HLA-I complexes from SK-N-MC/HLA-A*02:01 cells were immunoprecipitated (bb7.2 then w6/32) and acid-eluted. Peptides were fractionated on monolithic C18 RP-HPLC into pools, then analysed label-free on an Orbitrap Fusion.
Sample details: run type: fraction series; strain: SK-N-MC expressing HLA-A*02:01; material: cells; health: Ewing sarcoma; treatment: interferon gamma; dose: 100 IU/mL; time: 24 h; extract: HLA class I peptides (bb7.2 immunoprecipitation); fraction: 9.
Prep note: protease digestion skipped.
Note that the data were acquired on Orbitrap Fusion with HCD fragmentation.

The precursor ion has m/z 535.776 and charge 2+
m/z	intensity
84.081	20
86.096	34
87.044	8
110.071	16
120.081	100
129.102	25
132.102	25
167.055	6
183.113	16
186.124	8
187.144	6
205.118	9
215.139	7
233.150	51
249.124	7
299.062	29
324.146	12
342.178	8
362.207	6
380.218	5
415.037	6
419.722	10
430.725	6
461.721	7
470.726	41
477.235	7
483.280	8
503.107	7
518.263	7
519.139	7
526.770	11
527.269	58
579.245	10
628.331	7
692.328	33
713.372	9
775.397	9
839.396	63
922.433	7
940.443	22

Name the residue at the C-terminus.
V, valine.

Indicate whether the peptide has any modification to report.
Yes, namely cyclisation to pyroglutamate on the N-terminus.

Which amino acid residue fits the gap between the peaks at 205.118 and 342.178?
Observed difference: 137.060. Matching residue: histidine (H). Residue mass: 137.059.

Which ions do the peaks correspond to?
84.081 [imm K-NH3], 110.071 [imm H], 120.081 [imm F], 183.113 [a2], 205.118 [y2], 342.178 [y3], 430.725 [y7^2], 477.235 [b8^2], 526.770 [parent-H2O^2], 713.372 [y6]

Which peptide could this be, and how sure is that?
[Gln->pyro-Glu]-QVFGKWHSV
Assignment confidence: confident

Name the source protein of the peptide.
DNA oxidative demethylase ALKBH2 (ALKBH2, Q6NS38), residues 100 to 108.

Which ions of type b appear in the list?
b8.

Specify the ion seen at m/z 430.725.
At m/z 430.725: y7^2, corresponding to the last 7 residues (FGKWHSV), charge 2+.